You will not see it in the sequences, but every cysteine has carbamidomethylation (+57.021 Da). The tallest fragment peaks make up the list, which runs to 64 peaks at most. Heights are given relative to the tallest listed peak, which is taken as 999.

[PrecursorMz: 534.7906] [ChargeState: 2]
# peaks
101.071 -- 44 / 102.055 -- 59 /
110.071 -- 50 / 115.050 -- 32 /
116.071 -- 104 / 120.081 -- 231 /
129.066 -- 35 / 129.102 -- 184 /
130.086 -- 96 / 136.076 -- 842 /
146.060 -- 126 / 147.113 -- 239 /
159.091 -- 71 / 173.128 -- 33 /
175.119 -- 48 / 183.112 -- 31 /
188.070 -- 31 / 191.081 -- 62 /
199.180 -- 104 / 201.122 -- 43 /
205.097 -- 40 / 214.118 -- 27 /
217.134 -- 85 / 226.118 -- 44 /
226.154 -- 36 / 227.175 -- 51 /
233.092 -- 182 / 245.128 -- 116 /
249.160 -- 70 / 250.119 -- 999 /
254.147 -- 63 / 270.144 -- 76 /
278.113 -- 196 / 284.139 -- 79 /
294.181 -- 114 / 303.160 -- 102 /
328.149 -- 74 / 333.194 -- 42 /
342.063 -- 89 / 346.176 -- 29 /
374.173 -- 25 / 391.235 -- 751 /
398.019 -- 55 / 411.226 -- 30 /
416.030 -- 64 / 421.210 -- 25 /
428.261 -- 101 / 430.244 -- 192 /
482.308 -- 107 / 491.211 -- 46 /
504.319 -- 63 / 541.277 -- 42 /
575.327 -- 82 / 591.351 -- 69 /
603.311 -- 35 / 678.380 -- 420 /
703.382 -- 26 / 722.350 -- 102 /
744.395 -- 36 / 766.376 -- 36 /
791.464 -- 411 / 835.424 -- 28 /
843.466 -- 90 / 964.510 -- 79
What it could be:
  NYLSSLPFK (99%)
Modifications: none; Monoisotopic mass: 1067.5651 Da; Bond coverage: 7 of 8; Protein match: Ectonucleoside triphosphate diphosphohydrolase 3 (entpd3, A4IG37); Observed mass: 1067.567 Da
Annotation: 250.119 a2, 136.076 immonium Y, 391.235 y3, 678.380 y6, 791.464 y7, 147.113 y1, 120.081 immonium F, 278.113 b2, 129.102 y1-H2O, 245.128 int(PF), 294.181 y2, 130.086 y1-NH3, 217.134 int(PF-CO), 591.351 y5, 504.319 y4, 201.122 int(LS), 173.128 int(LS-CO), 183.112 int(LS-H2O), 374.173 b3-NH3

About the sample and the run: Sample origin: Danio rerio. The sample: material: larval heads. Protein cleavage by trypsin. The spectra were recorded on Q Exactive. Processing: isotope clusters collapsed and converted to charge 1; other peaks left as measured.